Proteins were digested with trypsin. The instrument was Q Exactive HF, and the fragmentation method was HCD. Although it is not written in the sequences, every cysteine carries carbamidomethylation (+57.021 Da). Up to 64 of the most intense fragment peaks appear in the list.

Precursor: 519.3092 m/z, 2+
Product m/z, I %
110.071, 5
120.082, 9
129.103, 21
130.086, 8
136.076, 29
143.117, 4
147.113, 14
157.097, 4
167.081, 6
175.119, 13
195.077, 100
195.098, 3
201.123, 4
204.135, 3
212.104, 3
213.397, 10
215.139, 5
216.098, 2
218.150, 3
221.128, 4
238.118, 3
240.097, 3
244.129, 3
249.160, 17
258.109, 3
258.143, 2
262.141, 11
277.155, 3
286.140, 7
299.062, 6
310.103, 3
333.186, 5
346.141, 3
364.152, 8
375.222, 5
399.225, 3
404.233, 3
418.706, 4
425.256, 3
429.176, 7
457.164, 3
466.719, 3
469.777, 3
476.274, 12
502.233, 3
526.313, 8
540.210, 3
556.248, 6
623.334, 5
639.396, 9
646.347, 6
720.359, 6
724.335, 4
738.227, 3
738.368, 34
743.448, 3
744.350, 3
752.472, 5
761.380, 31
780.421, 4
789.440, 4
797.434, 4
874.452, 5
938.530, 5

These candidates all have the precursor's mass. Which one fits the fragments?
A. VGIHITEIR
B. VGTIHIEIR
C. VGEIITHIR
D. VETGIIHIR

C
Matched b and y ion counts: 4 for A, 5 for B, 10 for C and 4 for D.

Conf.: 99%
What each peak is:
Imm-H	110.071
a2	129.103
b2	157.097
y1	175.119
a3	258.143
b3	286.140
b4	399.225
y3	425.256
y8^2+	469.777
y4	526.313
y5	639.396
y6	752.472
y8	938.530